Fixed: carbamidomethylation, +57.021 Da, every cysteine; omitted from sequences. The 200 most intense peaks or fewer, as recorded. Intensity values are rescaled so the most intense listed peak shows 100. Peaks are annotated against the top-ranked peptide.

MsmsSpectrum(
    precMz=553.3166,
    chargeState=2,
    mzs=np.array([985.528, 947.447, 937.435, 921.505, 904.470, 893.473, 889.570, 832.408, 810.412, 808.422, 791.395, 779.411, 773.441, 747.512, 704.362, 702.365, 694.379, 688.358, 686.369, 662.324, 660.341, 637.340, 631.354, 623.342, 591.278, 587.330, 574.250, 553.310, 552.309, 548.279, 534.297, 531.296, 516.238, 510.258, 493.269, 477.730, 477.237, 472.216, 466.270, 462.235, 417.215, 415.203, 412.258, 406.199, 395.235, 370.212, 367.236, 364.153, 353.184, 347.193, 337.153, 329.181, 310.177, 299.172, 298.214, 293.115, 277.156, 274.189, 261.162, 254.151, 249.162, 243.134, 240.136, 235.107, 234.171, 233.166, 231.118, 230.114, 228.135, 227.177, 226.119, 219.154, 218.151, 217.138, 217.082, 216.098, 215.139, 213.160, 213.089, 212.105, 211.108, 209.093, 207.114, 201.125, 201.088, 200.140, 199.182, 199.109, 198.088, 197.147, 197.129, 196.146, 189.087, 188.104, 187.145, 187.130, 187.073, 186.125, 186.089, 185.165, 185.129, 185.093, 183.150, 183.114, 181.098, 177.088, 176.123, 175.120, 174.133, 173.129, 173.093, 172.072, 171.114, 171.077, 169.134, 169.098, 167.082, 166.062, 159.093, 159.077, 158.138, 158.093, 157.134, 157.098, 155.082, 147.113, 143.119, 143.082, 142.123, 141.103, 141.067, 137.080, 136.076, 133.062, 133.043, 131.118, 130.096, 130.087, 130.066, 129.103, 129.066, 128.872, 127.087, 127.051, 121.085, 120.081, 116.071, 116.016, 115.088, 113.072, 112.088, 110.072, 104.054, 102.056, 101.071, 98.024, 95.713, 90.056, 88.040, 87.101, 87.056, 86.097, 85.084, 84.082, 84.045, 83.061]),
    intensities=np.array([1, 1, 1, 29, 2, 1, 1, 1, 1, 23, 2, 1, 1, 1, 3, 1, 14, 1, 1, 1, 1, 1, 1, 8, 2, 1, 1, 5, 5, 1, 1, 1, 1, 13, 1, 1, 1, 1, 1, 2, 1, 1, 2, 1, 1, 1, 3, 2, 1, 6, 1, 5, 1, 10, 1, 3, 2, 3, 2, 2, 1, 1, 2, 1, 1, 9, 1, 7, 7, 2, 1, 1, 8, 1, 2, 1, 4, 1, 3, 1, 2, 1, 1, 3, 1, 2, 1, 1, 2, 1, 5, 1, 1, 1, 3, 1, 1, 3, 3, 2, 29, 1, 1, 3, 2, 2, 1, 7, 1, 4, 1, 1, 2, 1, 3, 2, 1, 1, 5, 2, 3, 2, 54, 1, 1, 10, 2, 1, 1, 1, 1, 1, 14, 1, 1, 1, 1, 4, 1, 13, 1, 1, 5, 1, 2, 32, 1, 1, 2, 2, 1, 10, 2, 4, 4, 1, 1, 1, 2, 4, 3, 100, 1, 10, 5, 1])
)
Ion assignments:
imm E-H2O	84.045
imm K-NH3	84.082
imm K-NH3 13C	85.084
imm L/I	86.097
imm N	87.056
imm L/I 13C	87.101
imm E	102.056
y(1)-H2O	129.103
y(1)-NH3	130.087
imm Y	136.076
imm Y 13C	137.080
y(1)	147.113
a(2)	157.134
int(NA-CO)	158.093
a(2) 13C	158.138
int(EA-CO)	173.093
b(2)	185.129
int(NA)	186.089
int(IL-CO)	199.182
y(2)-H2O	200.140
int(EA)	201.088
y(2)-NH3	201.125
y(2)	218.151
y(2) 13C	219.154
int(IL)	227.177
int(LN)	228.135
int(LY-CO)	249.162
int(LY)	277.156
int(YE)	293.115
b(3)	298.214
int(LNA)	299.172
y(3)-H2O	329.181
y(3)	347.193
int(YEA)	364.153
int(LYE)	406.199
b(4)	412.258
int(NALY)	462.235
b(5)-NH3	466.270
int(ALYE)	477.237
y(4)	510.258
y(5)	623.342
y(6)	694.379
y(7)-NH3	791.395
y(7)	808.422
y(8)	921.505
Candidates, best first:
  AILNALYEAK | confident
Molecular formula: C51H84N12O15; Calculated mass: 1104.6179 Da; Precursor error: +0.7 ppm; Intensity explained: 64%; Bonds covered: 8 of 9

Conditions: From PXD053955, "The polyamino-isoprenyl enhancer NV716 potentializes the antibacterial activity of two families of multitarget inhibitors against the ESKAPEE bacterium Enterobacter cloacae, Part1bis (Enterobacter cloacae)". The sample material stems from Enterobacter cloacae. Sample conditions: strain: ATCC 23355; material: cell lysate; extract: streptavidin enrichment of click-labelled proteins. Digestion was done with trypsin. These spectra were measured on Q Exactive Plus. The software merged each recognised isotope cluster into one peak at charge 1.